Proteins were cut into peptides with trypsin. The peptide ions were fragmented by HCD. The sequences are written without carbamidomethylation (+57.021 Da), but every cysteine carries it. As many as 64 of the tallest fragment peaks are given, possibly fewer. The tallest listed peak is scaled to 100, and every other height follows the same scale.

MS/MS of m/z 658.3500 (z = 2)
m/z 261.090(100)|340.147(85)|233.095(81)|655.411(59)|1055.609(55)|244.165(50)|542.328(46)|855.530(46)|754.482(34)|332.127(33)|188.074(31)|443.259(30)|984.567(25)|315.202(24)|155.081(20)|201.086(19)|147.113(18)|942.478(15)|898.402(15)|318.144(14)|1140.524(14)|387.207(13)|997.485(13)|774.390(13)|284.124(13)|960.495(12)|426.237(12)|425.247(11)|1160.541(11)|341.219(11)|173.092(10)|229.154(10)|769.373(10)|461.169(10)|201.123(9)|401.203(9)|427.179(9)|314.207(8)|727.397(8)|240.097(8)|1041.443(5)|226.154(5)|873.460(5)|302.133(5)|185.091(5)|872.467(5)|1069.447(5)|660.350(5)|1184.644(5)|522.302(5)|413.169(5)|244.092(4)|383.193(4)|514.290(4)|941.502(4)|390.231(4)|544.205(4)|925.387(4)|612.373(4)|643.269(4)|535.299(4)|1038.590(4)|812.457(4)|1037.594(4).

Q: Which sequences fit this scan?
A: {"MEAETVIVQAPK": 0.99}

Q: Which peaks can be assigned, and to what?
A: {"147.113": "y1", "173.092": "int(EA-CO)", "201.086": "int(EA)", "201.123": "int(TV)", "226.154": "y2-H2O", "233.095": "a2", "244.165": "y2", "261.090": "b2", "284.124": "int(AET-H2O)", "302.133": "int(AET)", "314.207": "int(TVI)", "315.202": "y3", "332.127": "b3", "341.219": "int(IVQ)", "401.203": "int(AETV)", "425.247": "y4-H2O", "426.237": "y4-NH3", "443.259": "y4", "461.169": "b4", "542.328": "y5", "544.205": "b5-H2O", "643.269": "b6-H2O", "655.411": "y6", "754.482": "y7", "855.530": "y8", "984.567": "y9", "1037.594": "y10-H2O", "1038.590": "y10-NH3", "1055.609": "y10", "1184.644": "y11"}

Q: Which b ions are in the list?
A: b2, b3 and b4.